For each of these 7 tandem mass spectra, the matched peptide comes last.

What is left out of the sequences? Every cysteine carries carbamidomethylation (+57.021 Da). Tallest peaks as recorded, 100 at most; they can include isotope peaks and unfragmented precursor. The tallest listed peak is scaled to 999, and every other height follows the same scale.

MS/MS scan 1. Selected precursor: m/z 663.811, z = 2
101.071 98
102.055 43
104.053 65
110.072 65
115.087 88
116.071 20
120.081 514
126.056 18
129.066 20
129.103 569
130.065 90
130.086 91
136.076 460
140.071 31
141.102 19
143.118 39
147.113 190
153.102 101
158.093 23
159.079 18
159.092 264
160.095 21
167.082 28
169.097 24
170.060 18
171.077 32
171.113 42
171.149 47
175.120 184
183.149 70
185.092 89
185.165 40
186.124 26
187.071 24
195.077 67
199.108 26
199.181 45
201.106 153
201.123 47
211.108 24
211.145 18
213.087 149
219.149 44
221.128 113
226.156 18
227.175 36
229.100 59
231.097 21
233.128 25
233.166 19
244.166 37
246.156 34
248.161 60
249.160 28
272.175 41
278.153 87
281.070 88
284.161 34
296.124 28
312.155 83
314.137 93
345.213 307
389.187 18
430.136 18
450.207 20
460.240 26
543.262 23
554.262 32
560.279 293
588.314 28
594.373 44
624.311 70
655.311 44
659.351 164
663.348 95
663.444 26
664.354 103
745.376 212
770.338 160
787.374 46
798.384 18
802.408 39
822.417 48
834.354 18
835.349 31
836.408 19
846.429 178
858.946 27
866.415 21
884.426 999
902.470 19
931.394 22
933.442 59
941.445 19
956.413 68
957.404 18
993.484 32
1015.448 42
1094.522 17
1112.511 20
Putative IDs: {"VDPMPYGTSGFR": "confident, 99%"}
What each peak is: 884.426 y8; 120.081 imm. F; 136.076 imm. Y; 175.120 y1; 770.338 y7-NH3; 312.155 b3; 624.311 y6; 104.053 imm. M; 787.374 y7; 284.161 a3; 158.093 y1-NH3; 866.415 y8-H2O; 1112.511 y10

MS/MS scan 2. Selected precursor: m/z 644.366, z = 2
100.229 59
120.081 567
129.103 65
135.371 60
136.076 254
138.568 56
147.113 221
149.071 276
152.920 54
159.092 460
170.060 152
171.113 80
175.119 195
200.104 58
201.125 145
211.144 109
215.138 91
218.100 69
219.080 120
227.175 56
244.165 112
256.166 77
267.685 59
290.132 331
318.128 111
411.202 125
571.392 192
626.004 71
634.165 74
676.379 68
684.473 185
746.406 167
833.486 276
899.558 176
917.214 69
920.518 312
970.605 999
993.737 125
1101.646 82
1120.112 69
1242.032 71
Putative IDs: {"WMASQLLALVR": "confident, 99%"}
What each peak is: 970.605 y9; 159.092 imm. W; 290.132 a2; 175.119 y1; 571.392 y5; 684.473 y6; 318.128 b2; 1101.646 y10

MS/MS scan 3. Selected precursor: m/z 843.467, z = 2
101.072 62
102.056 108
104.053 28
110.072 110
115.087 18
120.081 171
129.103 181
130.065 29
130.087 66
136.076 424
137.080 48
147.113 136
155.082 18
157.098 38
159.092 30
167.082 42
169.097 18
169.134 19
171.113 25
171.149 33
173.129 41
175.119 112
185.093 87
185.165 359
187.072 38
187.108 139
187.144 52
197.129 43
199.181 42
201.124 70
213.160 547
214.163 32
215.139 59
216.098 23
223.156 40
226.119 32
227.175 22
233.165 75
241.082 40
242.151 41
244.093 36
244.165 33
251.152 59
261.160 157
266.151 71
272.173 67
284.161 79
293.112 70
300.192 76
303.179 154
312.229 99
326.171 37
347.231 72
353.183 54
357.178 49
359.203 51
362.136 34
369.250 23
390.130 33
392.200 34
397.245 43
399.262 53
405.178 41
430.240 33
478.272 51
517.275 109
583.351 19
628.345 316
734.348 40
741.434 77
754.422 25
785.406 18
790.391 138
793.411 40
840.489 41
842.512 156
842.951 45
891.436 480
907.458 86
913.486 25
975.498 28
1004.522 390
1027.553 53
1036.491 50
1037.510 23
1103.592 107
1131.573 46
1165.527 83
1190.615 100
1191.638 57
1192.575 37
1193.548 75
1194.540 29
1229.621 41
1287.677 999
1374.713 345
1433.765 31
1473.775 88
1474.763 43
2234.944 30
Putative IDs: {"VLVSPSVITCISASPR": "confident, 99%"}
What each peak is: 1287.677 y12; 213.160 b2; 891.436 y8; 1004.522 y9; 185.165 a2; 1374.713 y13; 187.108 int. VS; 790.391 y7; 175.119 y1; 517.275 y5; 1103.592 y10; 1190.615 y11; 312.229 b3; 1473.775 y14; 185.093 int. SP; 284.161 int. VSP; 300.192 int. LVS; 266.151 int. VSP-H2O; 201.124 int. IS; 272.173 y2; 215.139 int. IT; 399.262 b4; 187.144 int. IT-CO; 359.203 y3; 397.245 int. LVSP; 197.129 int. IT-H2O; 167.082 int. SP-H2O; 173.129 int. IS-CO; 157.098 int. SP-CO; 430.240 y4; 214.163 b2 isotope; 583.351 b6; 169.097 int. VS-H2O

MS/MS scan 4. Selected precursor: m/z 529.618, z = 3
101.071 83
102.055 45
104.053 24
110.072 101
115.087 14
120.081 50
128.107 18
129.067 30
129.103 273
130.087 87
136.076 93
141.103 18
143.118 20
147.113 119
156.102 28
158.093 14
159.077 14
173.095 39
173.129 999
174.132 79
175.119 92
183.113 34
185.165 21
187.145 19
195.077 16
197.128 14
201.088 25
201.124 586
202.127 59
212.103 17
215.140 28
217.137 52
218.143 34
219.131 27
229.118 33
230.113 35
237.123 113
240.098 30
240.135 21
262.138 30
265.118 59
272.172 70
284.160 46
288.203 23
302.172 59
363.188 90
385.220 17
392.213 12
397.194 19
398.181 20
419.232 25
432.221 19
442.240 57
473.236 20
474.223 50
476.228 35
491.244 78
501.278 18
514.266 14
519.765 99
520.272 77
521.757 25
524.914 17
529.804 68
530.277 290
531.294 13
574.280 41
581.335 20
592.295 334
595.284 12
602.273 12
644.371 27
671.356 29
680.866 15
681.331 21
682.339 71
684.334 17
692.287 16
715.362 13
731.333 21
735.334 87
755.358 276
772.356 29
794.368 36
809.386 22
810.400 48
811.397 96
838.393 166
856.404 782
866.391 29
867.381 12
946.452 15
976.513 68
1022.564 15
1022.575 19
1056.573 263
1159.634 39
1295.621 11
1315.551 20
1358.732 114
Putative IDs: {"DIAQHHQLLQQQK": "confident, 99%"}
What each peak is: 201.124 a2; 129.103 y1-H2O; 147.113 y1; 1358.732 y11; 110.072 imm. H; 130.087 y1-NH3; 101.071 imm. Q; 202.127 a2 isotope; 474.223 int. AQHH; 1159.634 y9; 229.118 b2; 671.356 y11-NH3++; 644.371 y5; 1022.575 y8; 385.220 y3-H2O; 514.266 y4-NH3; 531.294 y4

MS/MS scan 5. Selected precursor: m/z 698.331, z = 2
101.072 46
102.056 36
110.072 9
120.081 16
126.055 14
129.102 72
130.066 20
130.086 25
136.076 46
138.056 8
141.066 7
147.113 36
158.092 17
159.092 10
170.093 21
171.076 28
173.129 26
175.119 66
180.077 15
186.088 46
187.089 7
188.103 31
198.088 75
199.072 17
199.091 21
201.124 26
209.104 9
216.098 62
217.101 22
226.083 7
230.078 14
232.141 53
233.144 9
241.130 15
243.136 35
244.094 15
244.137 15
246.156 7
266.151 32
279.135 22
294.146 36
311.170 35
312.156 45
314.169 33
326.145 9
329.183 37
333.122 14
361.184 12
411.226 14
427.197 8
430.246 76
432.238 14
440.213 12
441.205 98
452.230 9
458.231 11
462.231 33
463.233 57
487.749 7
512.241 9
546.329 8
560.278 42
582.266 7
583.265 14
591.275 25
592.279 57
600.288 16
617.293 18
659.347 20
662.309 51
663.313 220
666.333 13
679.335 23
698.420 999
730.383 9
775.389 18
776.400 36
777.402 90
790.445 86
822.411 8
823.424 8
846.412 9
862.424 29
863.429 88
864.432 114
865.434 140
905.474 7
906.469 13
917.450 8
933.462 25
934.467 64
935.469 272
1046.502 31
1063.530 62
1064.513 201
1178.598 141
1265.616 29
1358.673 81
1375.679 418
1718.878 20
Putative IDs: {"GGAM[+15.9949]GTDPFSAQLK": "fairly confident, 90%"}
What each peak is: 790.445 y7; 129.102 y1-H2O; 1063.530 y10; 101.072 imm. Q; 186.088 b3; 147.113 y1; 130.086 y1-NH3; 158.092 a3; 120.081 imm. F; 333.122 b4; 666.333 parent-CH4SO++; 326.145 b5-CH4SO; 546.329 y5; 427.197 b6-CH4SO; 187.089 b3 isotope; 905.474 y8

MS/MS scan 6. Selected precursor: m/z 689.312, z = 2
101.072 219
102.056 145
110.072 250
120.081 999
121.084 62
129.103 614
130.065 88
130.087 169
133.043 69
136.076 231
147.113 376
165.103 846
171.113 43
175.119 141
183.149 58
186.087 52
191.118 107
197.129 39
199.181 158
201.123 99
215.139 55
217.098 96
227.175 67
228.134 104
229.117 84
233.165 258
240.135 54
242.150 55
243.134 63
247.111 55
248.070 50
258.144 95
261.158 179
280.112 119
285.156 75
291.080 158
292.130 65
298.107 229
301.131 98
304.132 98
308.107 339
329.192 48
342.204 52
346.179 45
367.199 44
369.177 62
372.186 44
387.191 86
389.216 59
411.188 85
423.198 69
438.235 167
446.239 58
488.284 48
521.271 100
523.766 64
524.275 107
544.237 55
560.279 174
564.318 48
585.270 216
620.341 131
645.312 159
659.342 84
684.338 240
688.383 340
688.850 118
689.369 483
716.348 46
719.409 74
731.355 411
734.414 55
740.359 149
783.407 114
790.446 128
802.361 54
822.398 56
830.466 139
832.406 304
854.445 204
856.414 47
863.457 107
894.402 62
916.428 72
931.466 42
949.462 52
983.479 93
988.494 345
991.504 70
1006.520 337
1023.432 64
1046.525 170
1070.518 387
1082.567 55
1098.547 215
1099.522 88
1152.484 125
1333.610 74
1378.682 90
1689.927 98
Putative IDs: {"FCSEAVVM[+15.9949]YQK": "confident, 99%"}
What each peak is: 120.081 imm. F; 129.103 y1-H2O; 1070.518 y9; 147.113 y1; 308.107 b2; 1006.520 y9-CH4SO; 684.338 y5; 136.076 imm. Y; 101.072 imm. Q; 585.270 y4; 854.445 y7; 130.087 y1-NH3; 438.235 y3; 102.056 imm. E; 620.341 y5-CH4SO; 790.446 y7-CH4SO; 280.112 a2; 783.407 y6; 521.271 y4-CH4SO; 258.144 y2-NH3; 983.479 y8; 719.409 y6-CH4SO; 133.043 imm. C(cam); 121.084 imm. F isotope; 346.179 int. VVM[+15.9949]

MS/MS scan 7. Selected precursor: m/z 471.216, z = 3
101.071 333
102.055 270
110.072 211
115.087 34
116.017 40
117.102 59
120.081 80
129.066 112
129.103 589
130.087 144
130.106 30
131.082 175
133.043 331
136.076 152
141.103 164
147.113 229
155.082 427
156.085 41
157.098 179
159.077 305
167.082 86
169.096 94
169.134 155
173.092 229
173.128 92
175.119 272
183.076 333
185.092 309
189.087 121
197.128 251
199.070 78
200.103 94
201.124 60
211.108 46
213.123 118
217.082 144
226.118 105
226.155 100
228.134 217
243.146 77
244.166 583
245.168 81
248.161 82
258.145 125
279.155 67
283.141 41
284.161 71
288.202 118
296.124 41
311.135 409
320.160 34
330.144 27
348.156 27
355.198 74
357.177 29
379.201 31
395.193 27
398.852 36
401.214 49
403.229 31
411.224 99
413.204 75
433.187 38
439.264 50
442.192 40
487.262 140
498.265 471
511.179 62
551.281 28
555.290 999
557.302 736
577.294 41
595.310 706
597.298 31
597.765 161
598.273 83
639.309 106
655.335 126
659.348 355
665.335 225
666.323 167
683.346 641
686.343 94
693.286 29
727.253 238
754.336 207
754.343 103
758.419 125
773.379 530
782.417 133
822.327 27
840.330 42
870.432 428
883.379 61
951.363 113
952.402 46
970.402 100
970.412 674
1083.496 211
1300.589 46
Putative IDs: {"EAQLSEDHEEPK": "confident, 99%"}
What each peak is: 970.412 y8; 129.103 y1-H2O; 244.166 y2; 311.135 b3-H2O; 101.071 imm. Q; 183.076 b2-H2O; 102.055 a1; 147.113 y1; 173.092 a2; 1083.496 y9; 110.072 imm. H; 754.336 y6; 597.765 y10-NH3++; 130.087 y1-NH3; 639.309 y5; 226.155 y2-H2O; 245.168 y2 isotope; 355.198 y3-H2O; 511.179 int. EDHE; 883.379 y7; 952.402 y8-H2O; 442.192 y7++; 433.187 y7-H2O++; 320.160 y5++; 130.106 y1-H2O isotope

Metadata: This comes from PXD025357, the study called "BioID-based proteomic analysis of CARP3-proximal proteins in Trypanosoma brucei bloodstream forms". Species sampled: Trypanosoma brucei. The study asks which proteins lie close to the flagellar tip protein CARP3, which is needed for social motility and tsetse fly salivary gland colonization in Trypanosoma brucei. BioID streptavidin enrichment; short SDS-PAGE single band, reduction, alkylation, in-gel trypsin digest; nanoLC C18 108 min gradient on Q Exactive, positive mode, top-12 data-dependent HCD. Protease for the digest: trypsin. Mass spectrometer used: Q Exactive. Peaks come from MaxQuant's processed lists, in which most multiply charged fragments are given as 1+.